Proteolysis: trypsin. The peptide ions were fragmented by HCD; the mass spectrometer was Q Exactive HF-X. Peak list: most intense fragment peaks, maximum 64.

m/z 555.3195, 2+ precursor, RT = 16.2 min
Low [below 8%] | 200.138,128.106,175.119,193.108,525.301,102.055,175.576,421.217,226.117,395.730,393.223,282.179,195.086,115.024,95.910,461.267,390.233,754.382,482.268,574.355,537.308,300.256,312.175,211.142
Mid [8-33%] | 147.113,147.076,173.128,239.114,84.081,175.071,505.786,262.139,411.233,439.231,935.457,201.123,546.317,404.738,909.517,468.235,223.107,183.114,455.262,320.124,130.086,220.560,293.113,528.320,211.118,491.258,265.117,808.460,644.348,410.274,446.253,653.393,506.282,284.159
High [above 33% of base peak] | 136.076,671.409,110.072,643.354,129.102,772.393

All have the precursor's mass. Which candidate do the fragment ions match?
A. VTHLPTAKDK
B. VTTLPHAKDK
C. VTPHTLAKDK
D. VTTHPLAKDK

Select D (VTTHPLAKDK). The b and y ion matches total 9 for A, 11 for B, 10 for C and 14 for D.

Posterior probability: 99%
Peak labels:
imm K-NH3	84.081
imm H	110.072
y1-H2O	129.102
y1-NH3	130.086
y1	147.113
a2	173.128
b2-H2O	183.114
int. AK	200.138
b2	201.123
int. TH-CO	211.118
int. TH	239.114
y2	262.139
int. PLA	282.179
b3-H2O	284.159
y3	390.233
y7-H2O²⁺	395.730
y7²⁺	404.738
int. PLAK	410.274
a4	411.233
b4-H2O	421.217
b4	439.231
y8-H2O²⁺	446.253
y8²⁺	455.262
y4	461.267
b9²⁺	482.268
y9²⁺	505.786
int. PLAKD	525.301
p-H2O²⁺	546.317
y5	574.355
y6-H2O	653.393
y6	671.409
y7	808.460
y8	909.517